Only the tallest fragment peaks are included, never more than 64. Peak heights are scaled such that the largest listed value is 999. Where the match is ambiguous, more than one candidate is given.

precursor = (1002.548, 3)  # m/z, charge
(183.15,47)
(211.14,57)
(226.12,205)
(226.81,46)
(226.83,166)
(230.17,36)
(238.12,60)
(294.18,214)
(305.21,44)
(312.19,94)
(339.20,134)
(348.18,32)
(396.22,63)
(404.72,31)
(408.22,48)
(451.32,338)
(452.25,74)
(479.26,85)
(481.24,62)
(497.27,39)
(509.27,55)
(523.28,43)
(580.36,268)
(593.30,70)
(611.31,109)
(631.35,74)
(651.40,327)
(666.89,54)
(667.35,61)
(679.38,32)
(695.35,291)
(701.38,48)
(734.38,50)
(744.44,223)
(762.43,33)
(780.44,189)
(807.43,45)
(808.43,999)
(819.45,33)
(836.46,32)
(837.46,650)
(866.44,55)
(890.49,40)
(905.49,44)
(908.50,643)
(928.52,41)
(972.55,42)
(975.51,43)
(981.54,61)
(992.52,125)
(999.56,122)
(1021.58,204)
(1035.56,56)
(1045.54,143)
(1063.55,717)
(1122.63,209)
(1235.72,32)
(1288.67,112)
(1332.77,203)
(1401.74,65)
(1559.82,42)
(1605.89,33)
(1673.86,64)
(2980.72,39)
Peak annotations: 451.32 = y1, 580.36 = y2, 651.40 = y3, 780.44 = y4, 837.46 = y5, 908.50 = y6, 1021.58 = y7, 1122.63 = y8, 1235.72 = y9, 1332.77 = y10, 666.89 = y10++, 452.25 = b1, 509.27 = b2, 695.35 = b3, 808.43 = b4, 905.49 = b5, 992.52 = b6, 1063.55 = b7, 1288.67 = b9, 1401.74 = b10, 1559.82 = b12, 1673.86 = b13, 762.43 = y4-H2O, 819.45 = y5-H2O, 890.49 = y6-H2O, 631.35 = b3-CH4SO, 744.44 = b4-CH4SO, 928.52 = b6-CH4SO, 999.56 = b7-CH4SO, 1045.54 = b7-H2O, 1035.56 = a7, 183.15 = int LP-CO, 211.14 = int LP, 226.12 = int PQ, 294.18 = int PLT-H2O, 312.19 = int PLT, 339.20 = int PQL, 396.22 = int PQLG, 481.24 = int PSAPQ, 497.27 = int PQLGT, 611.31 = int PQLGTN, 305.21 = cleaved tag
Proposed sequence: [+304.2071]-M[+15.9949]GWLPSAPQLGTNPLTIAGEAEK[+304.2071] 99%
Mods: a TMTpro tag on the N-terminus, oxidation on M1 and a TMTpro tag on K23
Share of listed intensity explained: 87%
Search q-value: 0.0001
Precursor neutral mass: 3004.622 Da

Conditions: For digestion, trypsin was used. Note that the instrument was Orbitrap Fusion Lumos.